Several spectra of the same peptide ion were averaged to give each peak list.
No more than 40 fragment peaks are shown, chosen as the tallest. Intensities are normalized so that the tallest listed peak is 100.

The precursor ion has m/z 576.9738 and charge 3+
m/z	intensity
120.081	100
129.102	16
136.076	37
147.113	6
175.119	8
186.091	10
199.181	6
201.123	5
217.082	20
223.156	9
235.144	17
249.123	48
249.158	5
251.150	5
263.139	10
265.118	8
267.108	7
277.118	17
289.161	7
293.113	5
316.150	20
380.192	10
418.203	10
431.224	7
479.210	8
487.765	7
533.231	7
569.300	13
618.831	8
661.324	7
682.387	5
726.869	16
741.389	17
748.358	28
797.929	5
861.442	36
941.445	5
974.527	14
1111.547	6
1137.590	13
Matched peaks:
  175.119 y1
  289.161 y2
  941.445 y7
  1111.547 y9
  263.139 b2
  235.144 a2
  120.081 F immonium
  136.076 Y immonium
Sequence: VYVQKGIYDQFVNR, probability 0.90
Mods: none
Calculated monoisotopic mass: 1727.8995 Da
Intensity explained: 32%
Protein match: Lactaldehyde dehydrogenase (aldA, P25553)
Protein's organism: Escherichia coli

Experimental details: organism=Escherichia coli. Fragmentation was carried out by HCD.